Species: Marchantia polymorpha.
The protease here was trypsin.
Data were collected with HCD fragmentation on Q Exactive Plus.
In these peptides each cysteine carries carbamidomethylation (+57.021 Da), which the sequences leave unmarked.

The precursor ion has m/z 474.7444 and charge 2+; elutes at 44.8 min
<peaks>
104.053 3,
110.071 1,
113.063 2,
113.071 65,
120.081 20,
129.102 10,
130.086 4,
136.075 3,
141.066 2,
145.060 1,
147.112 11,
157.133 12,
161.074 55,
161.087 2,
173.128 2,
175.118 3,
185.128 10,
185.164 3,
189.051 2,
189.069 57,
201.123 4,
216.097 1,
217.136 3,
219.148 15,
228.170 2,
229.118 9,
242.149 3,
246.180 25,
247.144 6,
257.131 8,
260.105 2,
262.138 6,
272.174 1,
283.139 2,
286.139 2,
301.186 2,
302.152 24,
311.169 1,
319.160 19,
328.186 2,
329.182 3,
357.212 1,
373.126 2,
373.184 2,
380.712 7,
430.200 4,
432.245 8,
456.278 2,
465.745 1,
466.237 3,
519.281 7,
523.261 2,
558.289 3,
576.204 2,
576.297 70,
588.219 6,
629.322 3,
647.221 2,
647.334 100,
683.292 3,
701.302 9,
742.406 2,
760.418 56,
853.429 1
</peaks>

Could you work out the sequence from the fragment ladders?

Precursor at m/z 474.7444 and 2+, hence neutral mass 947.474 Da.

The y-ion series, read from the C-terminus, with a start of 19.018 (water plus a proton):
y1 147.112: +128.094 = K
y2 262.138: +115.026 = D
y3 319.160: +57.022 = G
y4 432.245: +113.085 = L/I
y5 519.281: +87.036 = S
y6 576.297: +57.016 = G
y7 647.334: +71.037 = A
y8 760.418: +113.084 = L/I
From the last y ion up to MH+: 188.06 = a gap consistent with G + M, or S + T

b fragments, read from the N-terminus, starting with one proton (1.007):
b2 189.069: +188.062 = a gap consistent with G + M, or S + T
b3 302.152: +113.083 = L/I

Combined: [188.062]LAGSLGDK. These steps give only the mass of each gap. L = Leu or Ile.

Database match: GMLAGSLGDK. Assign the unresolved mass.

GM accounts for the 188.062 gap (calc. 188.062).
The peptide's calculated mass is 947.475 Da.

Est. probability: 0.99
Annotated peaks:
mz,ion
147.112,y1
262.138,y2
319.160,y3
432.245,y4
519.281,y5
576.297,y6
647.334,y7
760.418,y8
380.712,y8++
189.069,b2
302.152,b3
129.102,y1-H2O
130.086,y1-NH3
558.289,y6-H2O
629.322,y7-H2O
742.406,y8-H2O
161.074,a2
145.060,internal-GS
157.133,internal-LA-CO
173.128,internal-SL-CO
185.128,internal-LA
201.123,internal-SL
216.097,internal-AGS
242.149,internal-LAG
286.139,internal-LGD
329.182,internal-LAGS
104.053,M immonium